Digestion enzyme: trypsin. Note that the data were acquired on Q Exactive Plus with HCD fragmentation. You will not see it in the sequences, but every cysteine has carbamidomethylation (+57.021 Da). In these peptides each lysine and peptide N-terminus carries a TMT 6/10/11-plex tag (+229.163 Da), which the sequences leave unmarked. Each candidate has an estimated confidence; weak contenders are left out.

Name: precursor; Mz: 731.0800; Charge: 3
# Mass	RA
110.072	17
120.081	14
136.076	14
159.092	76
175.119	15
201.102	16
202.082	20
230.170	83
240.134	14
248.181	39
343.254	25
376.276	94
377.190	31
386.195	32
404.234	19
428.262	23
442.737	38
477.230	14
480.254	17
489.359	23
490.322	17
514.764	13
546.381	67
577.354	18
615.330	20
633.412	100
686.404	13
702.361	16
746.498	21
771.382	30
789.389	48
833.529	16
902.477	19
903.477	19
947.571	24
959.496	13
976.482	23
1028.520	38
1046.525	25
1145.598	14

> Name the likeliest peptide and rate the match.
  SSPNSSLGSVVNSLSGLK | very strong, 99%

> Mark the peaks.
376.276 = y1, 489.359 = y2, 546.381 = y3, 633.412 = y4, 746.498 = y5, 833.529 = y6, 947.571 = y7, 404.234 = b2, 615.330 = b4, 702.361 = b5, 789.389 = b6, 902.477 = b7, 959.496 = b8, 1046.525 = b9, 1145.598 = b10, 771.382 = b6-18, 1028.520 = b9-18, 202.082 = int. NS, 230.170 = whole tag, 903.477 = b7 13C

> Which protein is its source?
DENN domain-containing protein 4C (Dennd4c, A6H8H2), residues 1328 to 1345.

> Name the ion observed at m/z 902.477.
The peak at m/z 902.477 comes from b7, that is, the first 7 residues (SSPNSSL), charge 1+.